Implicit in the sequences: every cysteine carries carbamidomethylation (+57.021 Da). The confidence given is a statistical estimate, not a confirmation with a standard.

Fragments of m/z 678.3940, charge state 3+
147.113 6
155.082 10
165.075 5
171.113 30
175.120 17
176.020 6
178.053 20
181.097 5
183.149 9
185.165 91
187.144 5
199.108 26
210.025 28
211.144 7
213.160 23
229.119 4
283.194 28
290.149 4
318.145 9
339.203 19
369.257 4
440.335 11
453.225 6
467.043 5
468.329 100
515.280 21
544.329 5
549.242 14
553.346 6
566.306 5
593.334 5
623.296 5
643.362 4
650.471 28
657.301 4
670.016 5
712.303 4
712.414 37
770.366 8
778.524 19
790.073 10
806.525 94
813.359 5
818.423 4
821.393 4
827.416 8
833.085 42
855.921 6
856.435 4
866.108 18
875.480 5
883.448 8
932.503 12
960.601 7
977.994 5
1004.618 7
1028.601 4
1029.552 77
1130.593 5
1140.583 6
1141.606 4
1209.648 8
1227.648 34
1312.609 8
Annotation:
y1: 147.113
y4: 544.329
y6: 712.414
y7: 875.480
y8: 932.503
y9: 1029.552
y9^2: 515.280
y10: 1130.593
y11: 1227.648
y16^3: 593.334
b3: 369.257
b4: 468.329
b5^2: 283.194
b7: 806.525
b9: 1004.618
y11-H2O: 1209.648
a4: 440.335
internal-PG: 155.082
internal-PT-CO: 171.113
internal-PT-H2O: 181.097
internal-PI-CO: 183.149
internal-VI-CO: 185.165
internal-PT: 199.108
internal-PI: 211.144
internal-VI: 213.160
internal-PGY: 318.145
internal-PIQ: 339.203
internal-PAHF: 453.225
internal-PAHFI: 566.306
internal-PGYPAH: 623.296
Best hit: RVIVPIQPTPGYPAHFIK
Probability: 99%
Modified residues: none
Calculated monoisotopic mass: 2032.1622 Da
Precursor mass error: -1.0 ppm
Bond coverage: 12 of 17
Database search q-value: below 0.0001
Source protein: Uncharacterized protein (LtaPh_0302100, A0A640K950)
Position in protein: 197-214
Species: Leishmania tarentolae
Observed mass: 2032.160 Da

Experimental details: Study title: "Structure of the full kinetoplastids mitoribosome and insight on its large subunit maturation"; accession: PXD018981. Species listed for the study: Leishmania tarentolae and Trypanosoma cruzi cruzi. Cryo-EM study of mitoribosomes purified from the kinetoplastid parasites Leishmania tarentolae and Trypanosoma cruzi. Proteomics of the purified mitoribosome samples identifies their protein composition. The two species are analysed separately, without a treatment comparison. The protease here was trypsin. Spectra were recorded on Q Exactive using HCD fragmentation.